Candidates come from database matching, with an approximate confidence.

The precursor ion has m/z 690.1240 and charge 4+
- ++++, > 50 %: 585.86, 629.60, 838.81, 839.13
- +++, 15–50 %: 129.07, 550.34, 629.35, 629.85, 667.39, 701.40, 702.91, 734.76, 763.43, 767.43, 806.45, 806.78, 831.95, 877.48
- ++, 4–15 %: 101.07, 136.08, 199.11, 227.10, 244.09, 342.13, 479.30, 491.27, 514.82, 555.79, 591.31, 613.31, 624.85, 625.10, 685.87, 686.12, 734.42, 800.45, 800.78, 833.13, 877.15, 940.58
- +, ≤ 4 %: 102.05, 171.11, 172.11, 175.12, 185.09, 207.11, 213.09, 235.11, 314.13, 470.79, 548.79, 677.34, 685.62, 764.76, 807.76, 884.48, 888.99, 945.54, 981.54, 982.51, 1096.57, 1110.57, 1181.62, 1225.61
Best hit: GADPESVGRLLEEAYAAAPFVRLLGR
Estimated probability: 0.99
Other possibilities: n/a
Modified residues: none | Calculated mass: 2756.4610 Da | Bonds covered: 15 of 25 | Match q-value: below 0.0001 | Protein match: N-acetyl-gamma-glutamyl-phosphate reductase (argC, B2UKZ6) | Position in protein: 258-283 | Organism: Akkermansia muciniphila
Fragment ions:
mz,ion
175.12,y(1)
479.30,y(8)++
514.82,y(9)++
550.34,y(10)++
585.86,y(11)++
667.39,y(12)++
702.91,y(13)++
767.43,y(14)++
831.95,y(15)++
701.40,y(19)+++
734.42,y(20)+++
763.43,y(21)+++
806.45,y(22)+++
838.81,y(23)+++
629.35,y(23)++++
877.15,y(24)+++
129.07,b(2)
244.09,b(3)
677.34,b(13)++
940.58,y(8)-NH3
470.79,y(8)-NH3++
101.07,a(2)
685.62,prec-H2O++++
685.87,prec-NH3++++
171.11,internal LG
185.09,internal DP-CO
199.11,internal PE-CO
207.11,internal AY-CO
213.09,internal DP
227.10,internal PE
235.11,internal AY
314.13,internal PES
342.13,internal DPE
102.05,imm. E
136.08,imm. Y
629.60,y(23)++++ isotope
629.85,y(23)++++ 2nd isotope
686.12,prec-NH3++++ isotope
734.76,y(20)+++ isotope
806.78,y(22)+++ isotope

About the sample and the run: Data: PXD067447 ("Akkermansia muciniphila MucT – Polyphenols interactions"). The sample material stems from Akkermansia muciniphila ATCC BAA-835. Experimental condition: strain: MucT (ATCC BAA-835); material: cells; medium: basal medium; treatment: vehicle control; time: 21 h. Enzyme used for proteolysis: trypsin. Precursors were fragmented using HCD; instrument: Orbitrap Exploris 480.